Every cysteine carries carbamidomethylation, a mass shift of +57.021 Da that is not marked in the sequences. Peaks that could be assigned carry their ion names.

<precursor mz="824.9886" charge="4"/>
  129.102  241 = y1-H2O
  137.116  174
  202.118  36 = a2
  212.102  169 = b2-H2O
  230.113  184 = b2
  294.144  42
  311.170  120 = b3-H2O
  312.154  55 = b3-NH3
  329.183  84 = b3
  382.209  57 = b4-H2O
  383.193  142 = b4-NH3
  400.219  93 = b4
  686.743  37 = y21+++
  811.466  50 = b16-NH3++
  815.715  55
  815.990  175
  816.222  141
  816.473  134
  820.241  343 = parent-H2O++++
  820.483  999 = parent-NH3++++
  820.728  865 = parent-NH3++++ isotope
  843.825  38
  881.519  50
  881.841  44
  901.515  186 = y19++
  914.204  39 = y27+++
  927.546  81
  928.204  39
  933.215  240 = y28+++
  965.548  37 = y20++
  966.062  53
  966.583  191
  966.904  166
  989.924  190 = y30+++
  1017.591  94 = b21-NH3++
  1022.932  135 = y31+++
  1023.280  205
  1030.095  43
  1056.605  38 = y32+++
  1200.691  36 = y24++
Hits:
1) QTVAVGVIKNVEKKSGGAGKVTKSAQKAQKAGK with an M+1 precursor: fairly high, 90%
Share of listed intensity explained: 73%
Protein: Elongation factor 1-alpha 2 (EEF1A2, Q05639)
Protein positions: 431-463
Measured neutral mass: 3295.925 Da (M+1 peak)
Order not shown by the fragments: V7-K9, N10-E12, S15-K33

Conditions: Species of origin: Homo sapiens. SILAC-labelled cell lysates mixed, limited proteolysis with proteinase K followed by trypsin (double digestion) or trypsin only (single digestion); bottom-up LC-MS/MS on a Q Exactive, three technical injections per biological replicate. Sample details: strain: MCF-7; material: cell lysate; method: SILAC, Q Exactive; silac pair: MCF-7 vs MCF-7 control. Proteins were proteolysed with trypsin. The spectra were recorded with HCD fragmentation.